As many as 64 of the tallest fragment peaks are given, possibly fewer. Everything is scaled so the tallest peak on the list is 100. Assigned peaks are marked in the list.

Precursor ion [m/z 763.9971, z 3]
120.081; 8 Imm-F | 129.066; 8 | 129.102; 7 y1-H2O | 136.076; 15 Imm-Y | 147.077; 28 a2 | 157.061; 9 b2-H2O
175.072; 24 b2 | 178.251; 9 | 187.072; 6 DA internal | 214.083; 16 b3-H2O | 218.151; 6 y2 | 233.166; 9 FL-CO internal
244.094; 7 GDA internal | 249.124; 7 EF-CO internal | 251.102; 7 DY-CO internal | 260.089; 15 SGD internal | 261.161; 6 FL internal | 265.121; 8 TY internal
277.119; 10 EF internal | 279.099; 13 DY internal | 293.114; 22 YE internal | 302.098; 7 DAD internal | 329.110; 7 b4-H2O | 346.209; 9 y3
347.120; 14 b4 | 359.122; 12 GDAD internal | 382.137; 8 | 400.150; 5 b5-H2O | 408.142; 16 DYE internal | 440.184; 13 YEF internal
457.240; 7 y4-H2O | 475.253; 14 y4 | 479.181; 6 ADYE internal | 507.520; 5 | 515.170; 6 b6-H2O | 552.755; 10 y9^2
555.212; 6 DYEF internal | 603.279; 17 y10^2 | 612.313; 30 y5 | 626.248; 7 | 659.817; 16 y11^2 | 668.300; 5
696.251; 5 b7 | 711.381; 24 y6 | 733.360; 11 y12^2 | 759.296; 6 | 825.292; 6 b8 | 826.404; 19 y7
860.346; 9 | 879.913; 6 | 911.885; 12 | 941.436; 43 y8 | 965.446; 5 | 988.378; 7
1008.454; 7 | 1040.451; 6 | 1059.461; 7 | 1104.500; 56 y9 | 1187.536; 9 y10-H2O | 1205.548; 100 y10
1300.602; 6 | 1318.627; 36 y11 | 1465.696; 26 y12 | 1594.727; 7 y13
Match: SSGDADYEFLTYDDVHEQAK [99%]
Elemental formula: C99H140N24O39; Calculated mass: 2288.9710 Da; Precursor error: -0.6 ppm; Share of listed intensity explained: 87%; Bonds covered: 14 of 19; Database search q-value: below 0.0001; Protein match: Long-chain-fatty-acid--CoA ligase (acs-5, Q9XWD1)

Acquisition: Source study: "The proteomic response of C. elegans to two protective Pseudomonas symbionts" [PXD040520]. Sample: Caenorhabditis elegans. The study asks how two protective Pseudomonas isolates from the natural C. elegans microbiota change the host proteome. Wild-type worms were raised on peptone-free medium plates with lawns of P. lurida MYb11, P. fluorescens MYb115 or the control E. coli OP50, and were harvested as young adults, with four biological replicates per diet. Sample conditions: material: whole body; genotype: wild type; treatment: Escherichia coli OP50 (control); time: 12 h post L4 (young adult); medium: peptone-free medium plates. Protease: trypsin. How were the spectra acquired? On Orbitrap Fusion Lumos, using HCD.